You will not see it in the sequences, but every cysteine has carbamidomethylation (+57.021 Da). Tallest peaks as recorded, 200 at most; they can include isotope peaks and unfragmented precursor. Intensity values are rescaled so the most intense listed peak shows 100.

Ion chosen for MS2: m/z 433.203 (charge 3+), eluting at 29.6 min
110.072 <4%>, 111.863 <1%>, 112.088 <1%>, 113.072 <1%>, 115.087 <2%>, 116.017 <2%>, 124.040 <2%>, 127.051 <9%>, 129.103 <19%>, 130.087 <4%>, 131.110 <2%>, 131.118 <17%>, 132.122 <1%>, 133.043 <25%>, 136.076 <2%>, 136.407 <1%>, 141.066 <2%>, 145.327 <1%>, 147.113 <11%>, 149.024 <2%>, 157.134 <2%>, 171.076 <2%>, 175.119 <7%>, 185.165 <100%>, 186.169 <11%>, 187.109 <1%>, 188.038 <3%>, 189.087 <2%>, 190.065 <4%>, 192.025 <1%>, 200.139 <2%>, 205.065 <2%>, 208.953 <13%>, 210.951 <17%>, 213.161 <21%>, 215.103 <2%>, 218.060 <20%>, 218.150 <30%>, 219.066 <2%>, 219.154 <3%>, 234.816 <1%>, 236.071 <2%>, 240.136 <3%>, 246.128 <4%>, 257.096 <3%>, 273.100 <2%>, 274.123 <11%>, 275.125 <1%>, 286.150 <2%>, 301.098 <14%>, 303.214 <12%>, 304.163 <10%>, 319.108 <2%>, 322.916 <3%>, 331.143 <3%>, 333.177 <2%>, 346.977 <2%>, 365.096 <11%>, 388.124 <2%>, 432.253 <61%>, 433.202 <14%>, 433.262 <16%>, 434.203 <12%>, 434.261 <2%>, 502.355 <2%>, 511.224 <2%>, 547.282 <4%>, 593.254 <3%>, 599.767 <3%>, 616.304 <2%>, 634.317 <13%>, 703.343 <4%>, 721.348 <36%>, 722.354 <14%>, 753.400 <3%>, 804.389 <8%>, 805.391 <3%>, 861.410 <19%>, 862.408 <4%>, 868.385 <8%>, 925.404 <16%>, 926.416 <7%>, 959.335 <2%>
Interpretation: VLCGM(+15.99)SSDERK
Estimated confidence: 0.99
Molecular formula: C50H88N16O20S2
Calculated monoisotopic mass: 1296.5802 Da
Matched intensity: 58%
Cleavages seen: 9 of 10
Source protein: E3 ubiquitin-protein ligase HECTD1 (HECTD1, Q9ULT8)
Protein positions: 2526-2536
Taxon: Homo sapiens
Neutral mass: 1296.587 Da
Fragment assignments: 112.088 is immonium R-NH3; 129.103 is y1-H2O; 130.087 is y1-NH3; 133.043 is immonium C(cam); 147.113 is y1; 185.165 is a2; 186.169 is a2 13C; 190.065 is int(CG-CO); 205.065 is int(GM(+15.99)); 213.161 is b2; 218.060 is int(CG); 246.128 is int(LC-CO); 274.123 is int(LC); 275.125 is int(LC) 13C; 286.150 is int(ER); 303.214 is y2; 331.143 is int(LCG); 365.096 is int(CGM(+15.99)); 433.202 is parent+++; 547.282 is y4; 599.767 is y10++; 616.304 is y5-H2O; 634.317 is y5; 703.343 is y6-H2O; 721.348 is y6; 722.354 is y6 13C; 804.389 is y7-CH4SO; 805.391 is y7-CH4SO 13C; 861.410 is y8-CH4SO; 862.408 is y8-CH4SO 13C; 868.385 is y7; 925.404 is y8

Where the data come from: Sample species: Homo sapiens. Conditions of this sample: strain: HEK293T; material: cells; method: Q Exactive, data-dependent MS/MS. Proteins were subjected to digestion with trypsin. Ion dissociation was performed by HCD.